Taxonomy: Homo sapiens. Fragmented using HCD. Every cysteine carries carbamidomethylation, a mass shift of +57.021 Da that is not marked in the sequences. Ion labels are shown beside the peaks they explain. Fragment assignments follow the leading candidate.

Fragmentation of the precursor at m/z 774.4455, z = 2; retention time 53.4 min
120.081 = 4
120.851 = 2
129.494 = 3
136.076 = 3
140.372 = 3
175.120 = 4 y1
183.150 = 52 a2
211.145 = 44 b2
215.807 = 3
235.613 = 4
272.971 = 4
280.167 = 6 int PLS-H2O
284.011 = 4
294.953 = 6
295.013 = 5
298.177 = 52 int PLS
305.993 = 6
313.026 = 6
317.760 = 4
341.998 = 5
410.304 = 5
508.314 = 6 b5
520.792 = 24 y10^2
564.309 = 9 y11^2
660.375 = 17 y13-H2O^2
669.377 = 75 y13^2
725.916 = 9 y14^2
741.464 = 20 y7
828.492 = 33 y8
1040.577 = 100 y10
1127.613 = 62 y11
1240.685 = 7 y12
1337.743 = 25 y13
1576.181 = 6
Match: PLPLSPDSPATLLAR - almost certain, 99%
Chemical formula: C70H118N18O21
Theoretical neutral mass: 1546.8719 Da
Error: +2.9 ppm
Explained intensity: 88%
Cleavages seen: 8 of 14
Protein: Potassium/sodium hyperpolarization-activated cyclic nucleotide-gated channel 3 (HCN3, Q9P1Z3)
Residues: 630-644
Neutral mass: 1546.876 Da